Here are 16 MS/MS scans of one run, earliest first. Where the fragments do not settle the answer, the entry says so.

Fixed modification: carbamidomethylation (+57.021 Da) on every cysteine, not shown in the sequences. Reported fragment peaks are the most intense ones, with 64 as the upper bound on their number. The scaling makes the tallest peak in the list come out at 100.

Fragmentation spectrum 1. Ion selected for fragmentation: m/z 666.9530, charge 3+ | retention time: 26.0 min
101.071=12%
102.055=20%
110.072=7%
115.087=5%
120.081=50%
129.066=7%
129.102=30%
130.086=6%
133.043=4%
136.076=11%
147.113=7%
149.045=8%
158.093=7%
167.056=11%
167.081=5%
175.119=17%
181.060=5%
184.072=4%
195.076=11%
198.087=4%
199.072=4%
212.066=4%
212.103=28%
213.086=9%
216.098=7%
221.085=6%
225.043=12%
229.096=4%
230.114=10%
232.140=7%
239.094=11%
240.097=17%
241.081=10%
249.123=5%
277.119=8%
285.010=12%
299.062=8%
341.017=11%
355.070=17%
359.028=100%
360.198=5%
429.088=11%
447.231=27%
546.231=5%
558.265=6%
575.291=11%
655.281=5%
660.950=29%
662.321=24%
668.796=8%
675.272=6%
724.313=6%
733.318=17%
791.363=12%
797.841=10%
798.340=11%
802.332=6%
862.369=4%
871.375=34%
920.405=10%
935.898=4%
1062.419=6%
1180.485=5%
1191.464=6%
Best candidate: QEFEERMEEESQSQGR
Est. probability: 0.99
Next best: -
Elemental formula: C79H123N25O34S
Annotation:
175.12 y1 +R
232.14 y2 +G
360.20 y3 +Q
447.23 y4 +S
575.29 y5 +Q
662.32 y6 +S
791.36 y7 +E
920.41 y8 +E
1180.49 y10 +ME
668.80 y11^2 +R
733.32 y12^2 +E
797.84 y13^2 +E
871.38 y14^2 +F
935.90 y15^2 +E
158.09 y1-NH3
558.27 y5-NH3
724.31 y12-H2O^2
862.37 y14-H2O^2
240.10 b2-H2O
241.08 b2-NH3
802.33 b6-NH3
1062.42 b8-NH3
1191.46 b9-NH3
101.07 a1
230.11 a2
660.95 p-H2O^3
198.09 SQ-H2O internal
216.10 SQ internal
249.12 EF-CO internal
277.12 EF internal
546.23 EERM internal
102.06 Imm-E
120.08 Imm-F
798.34 y13^2 13C

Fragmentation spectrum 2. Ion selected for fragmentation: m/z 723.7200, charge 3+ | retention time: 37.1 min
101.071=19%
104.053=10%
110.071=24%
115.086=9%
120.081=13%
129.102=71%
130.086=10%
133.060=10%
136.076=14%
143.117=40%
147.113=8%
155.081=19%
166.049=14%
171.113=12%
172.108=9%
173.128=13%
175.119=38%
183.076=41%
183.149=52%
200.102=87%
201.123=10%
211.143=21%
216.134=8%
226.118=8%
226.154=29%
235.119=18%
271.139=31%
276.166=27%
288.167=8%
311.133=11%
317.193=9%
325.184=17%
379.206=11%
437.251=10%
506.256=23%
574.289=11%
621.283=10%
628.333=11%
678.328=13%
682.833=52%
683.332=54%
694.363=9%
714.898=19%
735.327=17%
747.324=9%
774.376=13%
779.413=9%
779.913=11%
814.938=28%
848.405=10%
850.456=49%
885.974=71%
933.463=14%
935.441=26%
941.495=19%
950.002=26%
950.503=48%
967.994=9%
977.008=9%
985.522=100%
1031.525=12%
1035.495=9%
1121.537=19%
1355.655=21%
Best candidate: AQAQAAAEKLRKEAEQEAAR
Est. probability: 0.99
Next best: -
Elemental formula: C89H153N31O32
Annotation:
175.12 y1 +R
317.19 y3 +AA
574.29 y5 +QE
774.38 y7 +AE
714.90 y12^2
779.41 y13^2 +E
814.94 y14^2 +A
850.46 y15^2 +A
885.97 y16^2 +A
950.00 y17^2 +Q
985.52 y18^2 +A
200.10 b2 +AQ
271.14 b3 +A
941.50 y17-NH3^2
977.01 y18-NH3^2
183.08 b2-NH3
172.11 a2
101.07 Imm-Q
779.91 y13^2 13C
950.50 y17^2 13C

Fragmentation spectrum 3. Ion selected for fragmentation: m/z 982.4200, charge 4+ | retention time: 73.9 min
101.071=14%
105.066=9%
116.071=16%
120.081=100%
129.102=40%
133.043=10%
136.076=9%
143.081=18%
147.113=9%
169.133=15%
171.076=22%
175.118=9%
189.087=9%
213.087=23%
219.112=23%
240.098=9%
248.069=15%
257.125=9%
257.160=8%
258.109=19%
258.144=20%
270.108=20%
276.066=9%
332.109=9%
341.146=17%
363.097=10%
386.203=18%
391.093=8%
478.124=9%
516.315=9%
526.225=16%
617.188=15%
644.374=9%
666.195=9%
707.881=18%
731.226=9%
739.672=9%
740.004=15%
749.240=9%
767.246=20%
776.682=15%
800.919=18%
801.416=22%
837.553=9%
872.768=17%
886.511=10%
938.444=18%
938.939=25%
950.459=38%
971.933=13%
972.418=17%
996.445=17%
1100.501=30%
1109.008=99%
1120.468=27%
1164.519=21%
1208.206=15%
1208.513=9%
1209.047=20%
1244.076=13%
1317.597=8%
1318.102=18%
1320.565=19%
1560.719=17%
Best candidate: STSCDDTPDGAGGAFAAQ[Deamidated]PEDCDGEKREDLEQLQQK
Est. probability: 0.75
Next best: STSCDDTPDGAGGAFAAQPEDCDGEKREDLEQLQQK via the M+1 peak - 0.10
Annotation for the leading candidate:
147.11 y1 +K
516.32 y4 +LQQ
644.37 y5 +Q
886.51 y7 +LE
707.88 y11^2
800.92 y13^2 +GE
938.44 y15^2 +CD
1109.01 y18^2 +PED
739.67 y18^3
1209.05 y20^2 +AQ[Deamidated]
1318.10 y22^2 +FA
1164.52 y32^3
189.09 b2 +ST
666.20 b6
767.25 b7 +T
129.10 y1-H2O
257.16 y2-H2O
258.14 y2-NH3
386.20 y3-NH3
1100.50 y18-NH3^2
171.08 b2-H2O
258.11 b3-H2O
749.24 b7-H2O
143.08 AA internal
213.09 PD internal
219.11 AF internal
248.07 SC internal
257.13 QQ internal
270.11 PDG internal
276.07 CD internal
332.11 DDT internal
341.15 PDGA internal
363.10 SCD internal
391.09 CDD internal
478.12 SCDD internal
617.19 PEDCD internal
101.07 Imm-Q
120.08 Imm-F
133.04 Imm-C(cam)
740.00 y18^3 13C
801.42 y13^2 13C
938.94 y15^2 13C

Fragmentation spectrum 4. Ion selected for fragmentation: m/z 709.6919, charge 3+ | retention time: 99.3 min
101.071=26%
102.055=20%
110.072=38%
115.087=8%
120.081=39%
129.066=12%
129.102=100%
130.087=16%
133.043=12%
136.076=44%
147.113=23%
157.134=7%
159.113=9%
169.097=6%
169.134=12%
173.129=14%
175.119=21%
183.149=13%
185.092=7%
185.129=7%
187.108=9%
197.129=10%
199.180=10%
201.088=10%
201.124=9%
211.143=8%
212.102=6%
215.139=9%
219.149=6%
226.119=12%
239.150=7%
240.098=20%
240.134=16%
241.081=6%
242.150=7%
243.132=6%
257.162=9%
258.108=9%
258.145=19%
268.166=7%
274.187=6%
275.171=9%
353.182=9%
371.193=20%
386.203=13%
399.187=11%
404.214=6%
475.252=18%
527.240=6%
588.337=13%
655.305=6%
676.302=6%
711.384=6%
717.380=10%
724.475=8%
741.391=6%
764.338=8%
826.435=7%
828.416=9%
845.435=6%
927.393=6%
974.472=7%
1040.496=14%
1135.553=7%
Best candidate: [Gln->pyro-Glu]-QSSLQQQKELEQELAEQK
Est. probability: 0.99
Next best: -
Elemental formula: C89H147N25O35
Annotation:
147.11 y1 +K
275.17 y2 +Q
404.21 y3 +E
475.25 y4 +A
588.34 y5 +L
717.38 y6 +E
845.44 y7 +Q
974.47 y8 +E
399.19 b4
527.24 b5 +Q
655.31 b6 +Q
1040.50 b9 +QKE
129.10 y1-H2O
130.09 y1-NH3
257.16 y2-H2O
258.15 y2-NH3
386.20 y3-H2O
828.42 y7-NH3
258.11 a3
371.19 a4
101.07 Imm-Q
102.06 Imm-E

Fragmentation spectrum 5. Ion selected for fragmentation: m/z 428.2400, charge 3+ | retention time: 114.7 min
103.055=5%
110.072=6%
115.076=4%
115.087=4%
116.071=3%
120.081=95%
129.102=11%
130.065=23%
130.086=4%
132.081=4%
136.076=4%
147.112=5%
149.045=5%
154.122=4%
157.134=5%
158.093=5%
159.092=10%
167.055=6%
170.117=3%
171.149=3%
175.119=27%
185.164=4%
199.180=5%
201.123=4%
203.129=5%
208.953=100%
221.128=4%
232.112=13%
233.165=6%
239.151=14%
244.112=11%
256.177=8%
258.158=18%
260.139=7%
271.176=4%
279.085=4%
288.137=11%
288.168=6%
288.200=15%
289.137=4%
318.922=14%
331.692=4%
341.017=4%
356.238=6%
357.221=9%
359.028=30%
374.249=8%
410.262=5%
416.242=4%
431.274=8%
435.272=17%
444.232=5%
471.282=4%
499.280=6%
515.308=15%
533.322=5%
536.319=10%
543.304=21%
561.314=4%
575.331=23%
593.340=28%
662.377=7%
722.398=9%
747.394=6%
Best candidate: VRTWFGTFIR
Est. probability: 0.99
Next best: -
Elemental formula: C62H91N17O13
Annotation:
175.12 y1 +R
288.20 y2 +I
435.27 y3 +F
536.32 y4 +T
593.34 y5 +G
256.18 b2 +VR
357.22 b3 +T
543.30 b4 +W
747.39 b6 +FG
158.09 y1-NH3
271.18 y2-NH3
575.33 y5-H2O
288.17 y5-H2O^2
722.40 y6-H2O
239.15 b2-NH3
120.08 b2-NH3^2
515.31 a4
258.16 RT internal
444.23 RTW internal
159.09 Imm-W

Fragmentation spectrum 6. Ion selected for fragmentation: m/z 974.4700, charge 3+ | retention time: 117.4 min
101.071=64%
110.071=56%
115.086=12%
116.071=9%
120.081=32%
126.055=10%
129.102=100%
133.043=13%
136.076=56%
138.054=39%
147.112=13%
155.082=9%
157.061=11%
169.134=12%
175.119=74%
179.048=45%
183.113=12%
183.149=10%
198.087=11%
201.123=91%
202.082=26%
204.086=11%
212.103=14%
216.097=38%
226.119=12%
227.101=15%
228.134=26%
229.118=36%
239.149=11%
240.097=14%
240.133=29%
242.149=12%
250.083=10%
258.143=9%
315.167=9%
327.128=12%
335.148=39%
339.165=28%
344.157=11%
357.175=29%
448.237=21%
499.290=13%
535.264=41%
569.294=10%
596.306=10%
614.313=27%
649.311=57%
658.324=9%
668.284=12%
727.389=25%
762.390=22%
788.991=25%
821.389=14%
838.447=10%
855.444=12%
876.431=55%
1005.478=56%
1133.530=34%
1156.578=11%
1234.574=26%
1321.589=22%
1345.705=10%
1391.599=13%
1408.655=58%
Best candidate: DIQKELQSQQSN[Deamidated]ISSTQENLNSLCR
Est. probability: 0.30
Next best: DIQKELQSQQ[Deamidated]SNISSTQENLNSLCR - 0.30; DIQKELQSQ[Deamidated]QSNISSTQENLNSLCR - 0.25; DIQKELQSQQSNISSTQENLNSLCR via the M+1 peak - 0.05
Annotation for the leading candidate:
175.12 y1 +R
335.15 y2 +C
448.24 y3 +L
535.26 y4 +S
649.31 y5 +N
762.39 y6 +L
876.43 y7 +N
1005.48 y8 +E
1133.53 y9 +Q
1234.57 y10 +T
1408.66 y12 +SS
229.12 b2 +DI
357.18 b3 +Q
614.31 b5 +KE
727.39 b6 +L
855.44 b7 +Q
1391.60 y12-NH3
339.17 b3-H2O
596.31 b5-H2O
201.12 a2
198.09 QS-H2O internal
202.08 NS internal
216.10 QS internal
228.13 NL internal
240.13 KE-H2O internal
242.15 IQ internal
258.14 KE internal
315.17 LNS internal
344.16 QSQ internal
101.07 Imm-Q
133.04 Imm-C(cam)

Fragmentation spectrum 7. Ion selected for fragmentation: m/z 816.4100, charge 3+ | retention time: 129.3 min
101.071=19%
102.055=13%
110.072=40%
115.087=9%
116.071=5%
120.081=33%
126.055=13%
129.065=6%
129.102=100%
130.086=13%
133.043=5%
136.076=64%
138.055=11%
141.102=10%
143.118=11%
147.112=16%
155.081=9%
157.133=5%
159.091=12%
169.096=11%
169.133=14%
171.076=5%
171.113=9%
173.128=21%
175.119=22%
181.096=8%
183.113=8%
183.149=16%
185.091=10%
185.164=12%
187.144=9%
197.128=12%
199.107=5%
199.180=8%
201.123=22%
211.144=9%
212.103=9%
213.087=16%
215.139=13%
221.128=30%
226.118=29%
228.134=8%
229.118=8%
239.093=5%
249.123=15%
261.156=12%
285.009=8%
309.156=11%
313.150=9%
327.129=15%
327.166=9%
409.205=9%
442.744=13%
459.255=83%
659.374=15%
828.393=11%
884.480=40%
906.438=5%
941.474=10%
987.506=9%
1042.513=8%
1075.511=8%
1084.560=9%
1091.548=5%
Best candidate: MKYYELIVN[Deamidated]GSYTPQTVPTGGK
Est. probability: 0.90
Next best: -
Elemental formula: C111H171N25O35S
Annotation:
147.11 y1 +K
261.16 y3 +GG
459.26 y5 +PT
659.37 y7 +TV
884.48 y9 +PQ
442.74 y9^2
828.39 b6
941.47 b7 +I
129.10 y1-H2O
130.09 y1-NH3
221.13 y5-H2O^2
309.16 TPQ-H2O internal
313.15 PTGG internal
327.17 TPQ internal
101.07 Imm-Q
102.06 Imm-E
136.08 Imm-Y

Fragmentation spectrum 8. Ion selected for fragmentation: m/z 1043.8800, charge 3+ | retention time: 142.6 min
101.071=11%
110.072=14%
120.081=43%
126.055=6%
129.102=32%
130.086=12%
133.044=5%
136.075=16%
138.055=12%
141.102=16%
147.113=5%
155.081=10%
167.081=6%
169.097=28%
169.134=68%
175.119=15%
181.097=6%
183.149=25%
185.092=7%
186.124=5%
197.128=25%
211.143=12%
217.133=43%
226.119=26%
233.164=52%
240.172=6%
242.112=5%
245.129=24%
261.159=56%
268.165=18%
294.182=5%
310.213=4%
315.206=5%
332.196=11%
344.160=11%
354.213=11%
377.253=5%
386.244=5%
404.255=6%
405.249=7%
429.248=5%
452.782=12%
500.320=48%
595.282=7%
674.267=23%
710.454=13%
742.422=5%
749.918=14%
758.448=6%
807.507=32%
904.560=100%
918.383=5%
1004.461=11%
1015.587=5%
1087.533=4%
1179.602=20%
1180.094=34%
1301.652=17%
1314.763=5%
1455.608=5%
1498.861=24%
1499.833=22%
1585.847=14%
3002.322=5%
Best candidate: LFAPVPFPSGSTEDVSPSGPQQPPPLPQKK
Est. probability: 0.90
Next best: -
Elemental formula: C144H221N35O43
Annotation:
147.11 y1 +K
500.32 y4 +PQK
710.45 y6 +PL
807.51 y7 +P
404.26 y7^2
904.56 y8 +P
452.78 y8^2
1314.76 y12
749.92 y14^2 +PS
1585.85 y15 +S
1179.60 y23^2
1301.65 y25^2 +PF
261.16 b2 +LF
332.20 b3 +A
429.25 b4 +P
129.10 y1-H2O
130.09 y1-NH3
386.24 y3-NH3
1015.59 y9-NH3
233.16 a2
141.10 AP-CO internal
155.08 GP internal
167.08 PS-H2O internal
169.10 AP internal
169.13 PV-CO internal
183.15 PL-CO internal
185.09 PS internal
197.13 PV internal
211.14 PL internal
217.13 PF-CO internal
226.12 PQ internal
242.11 PSG internal
245.13 PF internal
268.17 APV internal
294.18 PVP internal
354.21 PQK internal
405.25 PPPL internal
595.28 PSGPQQ internal
101.07 Imm-Q
120.08 Imm-F
1180.09 y23^2 13C

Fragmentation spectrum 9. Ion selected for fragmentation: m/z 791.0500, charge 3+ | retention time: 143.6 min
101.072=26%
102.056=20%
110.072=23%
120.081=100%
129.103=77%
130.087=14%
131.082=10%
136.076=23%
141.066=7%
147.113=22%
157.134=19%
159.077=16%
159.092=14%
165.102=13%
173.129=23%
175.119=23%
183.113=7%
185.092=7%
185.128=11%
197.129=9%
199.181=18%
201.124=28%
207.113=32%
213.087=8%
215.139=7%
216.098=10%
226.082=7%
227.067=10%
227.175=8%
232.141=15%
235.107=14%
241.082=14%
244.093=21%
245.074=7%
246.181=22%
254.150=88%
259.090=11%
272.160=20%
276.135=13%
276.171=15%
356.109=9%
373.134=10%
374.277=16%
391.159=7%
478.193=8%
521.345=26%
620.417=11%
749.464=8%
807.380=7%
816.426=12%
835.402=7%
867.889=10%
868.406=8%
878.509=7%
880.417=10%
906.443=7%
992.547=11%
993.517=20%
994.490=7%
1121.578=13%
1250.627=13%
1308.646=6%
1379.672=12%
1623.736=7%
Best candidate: ASLLSFQDEEEENEEVFKVK via the M+1 peak
Est. probability: 0.90
Next best: -
Elemental formula: C104H160N24O39
Annotation:
147.11 y1 +K
246.18 y2 +V
374.28 y3 +K
521.35 y4 +F
620.42 y5 +V
749.46 y6 +E
878.51 y7 +E
992.55 y8 +N
1121.58 y9 +E
1250.63 y10 +E
1379.67 y11 +E
1623.74 y13 +DE
159.08 b2 +AS
272.16 b3 +L
129.10 y1-H2O
130.09 y1-NH3
867.89 y14-NH3^2
141.07 b2-H2O
254.15 b3-H2O
131.08 a2
173.13 SL-CO internal
183.11 SL-H2O internal
199.18 LL-CO internal
201.12 SL internal
207.11 SF-CO internal
216.10 QD-CO internal
227.18 LL internal
235.11 SF internal
244.09 QD internal
276.14 FQ internal
276.17 FK internal
373.13 QDE internal
391.16 FQD internal
478.19 SFQD internal
101.07 Imm-Q
102.06 Imm-E
120.08 Imm-F

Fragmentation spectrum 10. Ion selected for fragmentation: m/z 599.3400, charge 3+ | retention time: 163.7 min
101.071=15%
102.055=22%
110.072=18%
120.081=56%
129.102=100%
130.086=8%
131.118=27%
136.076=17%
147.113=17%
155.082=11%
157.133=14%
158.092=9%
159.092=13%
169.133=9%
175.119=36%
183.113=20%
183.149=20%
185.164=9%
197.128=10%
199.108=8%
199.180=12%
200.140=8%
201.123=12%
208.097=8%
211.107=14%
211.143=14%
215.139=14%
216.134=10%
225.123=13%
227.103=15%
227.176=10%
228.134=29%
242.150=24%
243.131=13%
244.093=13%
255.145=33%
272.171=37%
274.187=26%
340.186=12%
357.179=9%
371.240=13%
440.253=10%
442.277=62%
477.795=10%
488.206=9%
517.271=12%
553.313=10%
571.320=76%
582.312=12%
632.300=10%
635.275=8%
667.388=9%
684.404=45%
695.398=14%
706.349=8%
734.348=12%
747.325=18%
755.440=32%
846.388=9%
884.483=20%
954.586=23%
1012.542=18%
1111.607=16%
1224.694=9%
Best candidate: LNESKLVQEALEAVPR
Est. probability: 0.90
Next best: -
Elemental formula: C78H134N22O26
Annotation:
175.12 y1 +R
272.17 y2 +P
371.24 y3 +V
442.28 y4 +A
571.32 y5 +E
684.40 y6 +L
755.44 y7 +A
884.48 y8 +E
1012.54 y9 +Q
1111.61 y10 +V
1224.69 y11 +L
228.13 b2 +LN
357.18 b3 +E
158.09 y1-NH3
255.15 y2-NH3
553.31 y5-H2O
211.11 b2-NH3
200.14 a2
101.07 Imm-Q
102.06 Imm-E

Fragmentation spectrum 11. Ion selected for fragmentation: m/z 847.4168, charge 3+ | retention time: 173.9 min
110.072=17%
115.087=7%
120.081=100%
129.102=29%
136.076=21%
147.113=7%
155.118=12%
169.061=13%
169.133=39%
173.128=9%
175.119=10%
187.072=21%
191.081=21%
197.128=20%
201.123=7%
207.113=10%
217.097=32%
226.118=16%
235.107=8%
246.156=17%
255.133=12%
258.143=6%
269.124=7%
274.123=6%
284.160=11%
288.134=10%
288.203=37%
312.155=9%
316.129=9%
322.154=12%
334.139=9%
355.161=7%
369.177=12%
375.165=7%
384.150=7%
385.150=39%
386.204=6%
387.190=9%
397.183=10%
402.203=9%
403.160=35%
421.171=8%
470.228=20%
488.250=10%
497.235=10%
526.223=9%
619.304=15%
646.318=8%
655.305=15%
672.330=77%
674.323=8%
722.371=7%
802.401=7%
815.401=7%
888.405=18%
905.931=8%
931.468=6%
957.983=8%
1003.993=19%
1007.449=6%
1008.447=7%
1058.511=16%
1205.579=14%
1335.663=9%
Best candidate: EGFSIPVSADGFKFGISEPGNQEK
Est. probability: 0.90
Next best: -
Elemental formula: C114H170N28O38
Annotation:
147.11 y1 +K
672.33 y6
888.41 y8 +SE
1058.51 y10 +GI
1205.58 y11 +F
905.93 y17^2
1003.99 y19^2 +PV
187.07 b2 +EG
334.14 b3 +F
421.17 b4 +S
1335.66 b13
129.10 y1-H2O
258.14 y2-H2O
386.20 y3-H2O
387.19 y3-NH3
655.31 y6-NH3
169.06 b2-H2O
316.13 b3-H2O
403.16 b4-H2O
169.13 PV-CO internal
173.13 SI-CO internal
197.13 PV internal
201.12 SI internal
207.11 FS-CO internal
217.10 FS-H2O internal
235.11 FS internal
269.12 PGN internal
284.16 PVS internal
397.18 PGNQ internal
526.22 PGNQE internal
120.08 Imm-F

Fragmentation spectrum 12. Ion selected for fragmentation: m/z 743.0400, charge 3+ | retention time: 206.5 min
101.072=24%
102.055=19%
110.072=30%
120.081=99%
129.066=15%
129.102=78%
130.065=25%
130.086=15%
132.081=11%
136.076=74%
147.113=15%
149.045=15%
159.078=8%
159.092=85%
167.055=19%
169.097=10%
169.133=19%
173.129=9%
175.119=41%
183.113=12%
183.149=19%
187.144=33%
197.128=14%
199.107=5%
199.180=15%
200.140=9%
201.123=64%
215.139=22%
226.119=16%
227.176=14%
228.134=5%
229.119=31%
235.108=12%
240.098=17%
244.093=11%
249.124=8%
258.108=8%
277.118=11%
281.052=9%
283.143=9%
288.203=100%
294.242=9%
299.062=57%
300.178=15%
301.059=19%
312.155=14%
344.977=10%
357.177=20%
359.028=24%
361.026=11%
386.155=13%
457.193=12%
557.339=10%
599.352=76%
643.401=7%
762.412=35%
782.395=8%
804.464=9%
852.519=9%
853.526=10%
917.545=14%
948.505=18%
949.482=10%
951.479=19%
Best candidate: LDQLKQ[Deamidated]EFEFWYPVDLR
Est. probability: 0.85
Next best: -
Elemental formula: C106H151N23O30
Annotation:
175.12 y1 +R
288.20 y2 +L
599.35 y5 +PVD
300.18 y5^2
762.41 y6 +Y
229.12 b2 +LD
357.18 b3 +Q
201.12 a2
169.13 PV-CO internal
197.13 PV internal
244.09 DQ internal
249.12 EF-CO internal
277.12 EF internal
312.16 PVD internal
101.07 Imm-Q
102.06 Imm-E
120.08 Imm-F
136.08 Imm-Y
159.09 Imm-W

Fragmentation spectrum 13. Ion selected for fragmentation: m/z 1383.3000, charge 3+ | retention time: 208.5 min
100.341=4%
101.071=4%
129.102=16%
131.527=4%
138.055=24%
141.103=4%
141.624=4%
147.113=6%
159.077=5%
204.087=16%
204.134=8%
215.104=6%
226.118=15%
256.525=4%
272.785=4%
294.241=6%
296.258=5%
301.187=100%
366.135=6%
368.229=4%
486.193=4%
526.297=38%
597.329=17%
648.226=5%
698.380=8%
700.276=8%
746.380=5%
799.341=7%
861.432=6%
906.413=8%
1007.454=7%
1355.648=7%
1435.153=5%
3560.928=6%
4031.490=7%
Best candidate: GKVTCTVCTPDGSEVDVDVVENEDGTFDIFYTAPQPGK via the M+1 peak
Est. probability: 0.90
Next best: -
Elemental formula: C178H272N44O66S2
Annotation:
147.11 y1 +K
204.13 y2 +G
301.19 y3 +P
526.30 y5 +PQ
597.33 y6 +A
698.38 y7 +T
861.43 y8 +Y
746.38 b7
906.41 b8 +C
1007.45 b9 +T
129.10 y1-H2O
368.23 b4-H2O
159.08 GT internal
226.12 PQ internal
101.07 Imm-Q

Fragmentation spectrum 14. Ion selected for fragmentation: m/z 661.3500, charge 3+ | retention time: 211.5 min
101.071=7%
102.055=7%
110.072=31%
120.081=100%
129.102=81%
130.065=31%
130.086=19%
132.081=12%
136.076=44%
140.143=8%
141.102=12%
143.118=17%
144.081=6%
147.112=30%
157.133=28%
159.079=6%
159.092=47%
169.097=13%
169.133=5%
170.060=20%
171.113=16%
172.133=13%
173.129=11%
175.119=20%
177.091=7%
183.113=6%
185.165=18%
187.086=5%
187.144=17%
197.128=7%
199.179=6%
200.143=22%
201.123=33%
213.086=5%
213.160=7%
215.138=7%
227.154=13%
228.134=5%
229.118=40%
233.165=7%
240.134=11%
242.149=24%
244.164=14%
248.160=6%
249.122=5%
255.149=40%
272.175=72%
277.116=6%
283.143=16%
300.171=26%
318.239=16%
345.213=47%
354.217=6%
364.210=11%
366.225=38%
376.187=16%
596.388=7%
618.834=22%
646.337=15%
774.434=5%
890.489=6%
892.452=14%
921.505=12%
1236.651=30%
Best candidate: WLVEFAPAFFKVSDPTK
Est. probability: 0.99
Next best: -
Elemental formula: C98H140N20O24
Annotation:
147.11 y1 +K
248.16 y2 +T
345.21 y3 +P
646.34 y6 +VSD
774.43 y7 +K
921.51 y8 +F
1236.65 y11 +PAF
618.83 y11^2
300.17 b2 +WL
129.10 y1-H2O
130.09 y1-NH3
272.18 a2
240.13 APA internal
376.19 VEF internal
102.06 Imm-E
120.08 Imm-F
159.09 Imm-W

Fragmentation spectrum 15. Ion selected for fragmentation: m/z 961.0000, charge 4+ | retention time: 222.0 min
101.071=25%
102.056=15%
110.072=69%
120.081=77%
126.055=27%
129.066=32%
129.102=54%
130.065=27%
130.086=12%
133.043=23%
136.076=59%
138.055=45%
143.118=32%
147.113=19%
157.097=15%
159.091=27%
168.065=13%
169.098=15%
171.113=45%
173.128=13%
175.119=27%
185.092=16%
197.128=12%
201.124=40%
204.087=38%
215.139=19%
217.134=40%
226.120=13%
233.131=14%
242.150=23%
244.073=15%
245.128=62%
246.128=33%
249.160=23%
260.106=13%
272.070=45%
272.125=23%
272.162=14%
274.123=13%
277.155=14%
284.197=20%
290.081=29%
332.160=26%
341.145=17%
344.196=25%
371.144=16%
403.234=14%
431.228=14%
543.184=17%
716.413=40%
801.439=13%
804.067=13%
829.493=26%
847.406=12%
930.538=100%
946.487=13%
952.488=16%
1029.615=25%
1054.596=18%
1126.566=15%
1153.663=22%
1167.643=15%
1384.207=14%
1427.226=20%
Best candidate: VAISPFVCLSGNFDDDLLRLETPNHVTLGTIGVNR via the M+1 peak
Est. probability: 0.55
Next best: -
Annotation:
175.12 y1 +R
716.41 y7
829.49 y8 +L
930.54 y9 +T
1029.62 y10 +V
1427.23 y26^2
171.11 b2 +VA
284.20 b3 +I
143.12 a2
272.16 AIS internal
332.16 SPF internal
344.20 PFV internal
431.23 SPFV internal
102.06 Imm-E
110.07 Imm-H
120.08 Imm-F
133.04 Imm-C(cam)

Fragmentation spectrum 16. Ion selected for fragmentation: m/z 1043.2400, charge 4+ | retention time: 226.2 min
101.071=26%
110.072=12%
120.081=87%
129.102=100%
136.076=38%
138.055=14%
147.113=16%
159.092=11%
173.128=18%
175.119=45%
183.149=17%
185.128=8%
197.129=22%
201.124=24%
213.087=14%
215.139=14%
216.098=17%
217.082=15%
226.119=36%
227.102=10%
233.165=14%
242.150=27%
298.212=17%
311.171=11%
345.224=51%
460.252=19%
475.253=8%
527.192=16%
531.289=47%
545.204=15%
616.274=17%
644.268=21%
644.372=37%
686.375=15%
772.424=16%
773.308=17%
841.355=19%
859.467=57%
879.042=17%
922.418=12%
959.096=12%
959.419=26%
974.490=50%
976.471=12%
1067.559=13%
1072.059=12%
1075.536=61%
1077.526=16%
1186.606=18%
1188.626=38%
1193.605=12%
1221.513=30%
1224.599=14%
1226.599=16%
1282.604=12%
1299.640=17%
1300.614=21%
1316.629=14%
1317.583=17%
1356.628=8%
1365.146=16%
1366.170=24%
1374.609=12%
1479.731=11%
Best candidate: [Acetyl]-CTDKGVESVFDIMEMEDEERNALLQLTDSQIADVAR
Est. probability: 0.90
Next best: -
Elemental formula: C173H281N47O66S3
Annotation:
175.12 y1 +R
345.22 y3 +VA
460.25 y4 +D
531.29 y5 +A
644.37 y6 +I
772.42 y7 +Q
859.47 y8 +S
974.49 y9 +D
1075.54 y10 +T
1188.63 y11 +L
1193.61 y21^2
1299.64 y12-NH3
298.21 ALL internal
475.25 VFDI internal
101.07 Imm-Q
120.08 Imm-F

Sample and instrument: Organism(s): Homo sapiens. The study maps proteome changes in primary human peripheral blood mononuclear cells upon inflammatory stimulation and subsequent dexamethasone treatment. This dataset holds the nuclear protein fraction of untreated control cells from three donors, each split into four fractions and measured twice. Sample details: material: peripheral blood mononuclear cells; treatment: untreated control; extract: nuclear proteins; method: Q Exactive LC-MS/MS. Cleavage enzyme: trypsin. Fragmentation used: HCD.